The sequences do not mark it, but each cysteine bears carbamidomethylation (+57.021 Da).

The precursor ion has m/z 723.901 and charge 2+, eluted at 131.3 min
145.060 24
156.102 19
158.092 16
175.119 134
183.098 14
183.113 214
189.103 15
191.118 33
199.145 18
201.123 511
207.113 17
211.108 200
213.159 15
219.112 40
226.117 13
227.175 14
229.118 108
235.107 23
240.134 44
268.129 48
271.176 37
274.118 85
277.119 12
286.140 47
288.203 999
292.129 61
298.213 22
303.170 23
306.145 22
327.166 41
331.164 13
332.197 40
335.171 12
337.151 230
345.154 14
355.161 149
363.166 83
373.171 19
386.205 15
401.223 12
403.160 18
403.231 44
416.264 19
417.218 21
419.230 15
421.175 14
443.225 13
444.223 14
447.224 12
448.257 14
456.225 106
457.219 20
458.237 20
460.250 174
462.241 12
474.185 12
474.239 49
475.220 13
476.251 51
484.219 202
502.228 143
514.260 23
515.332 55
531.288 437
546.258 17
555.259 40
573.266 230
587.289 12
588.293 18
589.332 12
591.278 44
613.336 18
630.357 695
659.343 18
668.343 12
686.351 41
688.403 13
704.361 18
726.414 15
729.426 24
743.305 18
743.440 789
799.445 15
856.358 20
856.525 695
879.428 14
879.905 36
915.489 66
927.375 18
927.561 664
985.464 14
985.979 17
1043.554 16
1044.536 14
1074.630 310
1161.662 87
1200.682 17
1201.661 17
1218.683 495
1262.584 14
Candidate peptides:
#1 EVGSFALLVAGDLR: very high
Modifications: none
Calculated mass: 1445.7878 Da
Share of listed intensity explained: 81%
Source protein: Uncharacterized protein (B9G79_05660, A0A1Z3N6I4)
Location: 195-208
Protein's organism: Bdellovibrio bacteriovorus
Order taken from the database: E1-V2
Marked peaks:
y1	175.119
y2	288.203
y3	403.231
y4	460.250
y5	531.288
y6	630.357
y7	743.440
y8	856.525
y9	927.561
y10	1074.630
y11	1161.662
y12	1218.683
b2	229.118
b3	286.140
b4	373.171
b6	591.278
b7	704.361
y1-NH3	158.092
y2-NH3	271.176
y3-NH3	386.205
y4-NH3	443.225
y5-NH3	514.260
y6-NH3	613.336
y7-NH3	726.414
y12-H2O	1200.682
y12-NH3	1201.661
b2-H2O	211.108
b3-H2O	268.129
b4-H2O	355.161
b5-H2O	502.228
b6-H2O	573.266
b7-H2O	686.351
a2	201.123
internal GS	145.060
internal SF-CO	207.113
internal LV	213.159
internal LL	227.175
internal SF	235.107
internal GSF-H2O	274.118
internal GSF	292.129
internal ALL	298.213
internal SFA	306.145
internal FAL	332.197
internal GSFA	363.166
internal SFAL	419.230
Likely co-fragmented peptide: AFYGEFLINAQGEDVVAGIR [z=3] - b2 219.112, y4 416.264, y5 515.332, y7 729.426, y9 915.489, y10 1043.554

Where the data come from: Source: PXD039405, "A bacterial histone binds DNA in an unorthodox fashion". Proteins were cut into peptides with trypsin. The data were collected using HCD fragmentation.